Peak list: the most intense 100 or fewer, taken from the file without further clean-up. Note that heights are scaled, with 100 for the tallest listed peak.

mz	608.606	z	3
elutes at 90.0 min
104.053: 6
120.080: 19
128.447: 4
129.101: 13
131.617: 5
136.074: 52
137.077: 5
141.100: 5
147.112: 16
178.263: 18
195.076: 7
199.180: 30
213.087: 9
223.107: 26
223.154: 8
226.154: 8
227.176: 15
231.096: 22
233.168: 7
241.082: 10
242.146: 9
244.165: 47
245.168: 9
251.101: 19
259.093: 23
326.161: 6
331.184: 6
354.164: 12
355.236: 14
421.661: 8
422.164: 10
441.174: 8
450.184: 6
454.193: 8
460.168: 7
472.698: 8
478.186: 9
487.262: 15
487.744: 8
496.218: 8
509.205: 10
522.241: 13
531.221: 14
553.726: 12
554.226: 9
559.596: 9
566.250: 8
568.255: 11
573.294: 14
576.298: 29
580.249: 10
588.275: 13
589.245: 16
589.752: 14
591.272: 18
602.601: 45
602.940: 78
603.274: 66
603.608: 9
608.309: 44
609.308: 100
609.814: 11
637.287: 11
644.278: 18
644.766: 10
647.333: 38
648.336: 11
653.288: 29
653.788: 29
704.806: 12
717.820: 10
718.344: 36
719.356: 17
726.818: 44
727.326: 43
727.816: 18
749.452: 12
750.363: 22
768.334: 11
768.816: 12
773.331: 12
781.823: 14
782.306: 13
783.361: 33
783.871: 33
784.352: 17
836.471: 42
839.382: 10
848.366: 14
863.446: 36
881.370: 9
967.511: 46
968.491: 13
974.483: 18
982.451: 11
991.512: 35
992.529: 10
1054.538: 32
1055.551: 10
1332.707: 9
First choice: EEIFGLDTYAAGSTSPK plus a calcium ion in place of two protons (+37.947 Da), site not determined
Confidence: 40%
Runners-up: none of these (confidence 60%)
Neutral mass: 1822.796 Da
Fragment assignments: 147.112 [y1] | 244.165 [y2] | 576.298 [y6] | 647.333 [y7] | 653.288 [y13^2+] | 726.818 [y14^2+] | 783.361 [y15^2+] | 259.093 [b2] | 129.101 [y1-H2O] | 226.154 [y2-H2O] | 644.278 [y13-H2O^2+] | 644.766 [y13-NH3^2+] | 717.820 [y14-H2O^2+] | 241.082 [b2-H2O] | 354.164 [b3-H2O] | 231.096 [a2] | 602.601 [precursor-H2O^3+] | 120.080 [Imm-F] | 136.074 [Imm-Y] | 137.077 [Imm-Y iso1] | 245.168 [y2 iso1] | 602.940 [precursor-H2O^3+ iso1] | 603.274 [precursor-H2O^3+ iso2] | 603.608 [precursor-H2O^3+ iso3] | 648.336 [y7 iso1] | 653.788 [y13^2+ iso1]

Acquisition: Recorded for this sample: organism: Saccharomyces cerevisiae. The proteins underwent trypsin digestion. Tandem mass spectra were obtained by HCD.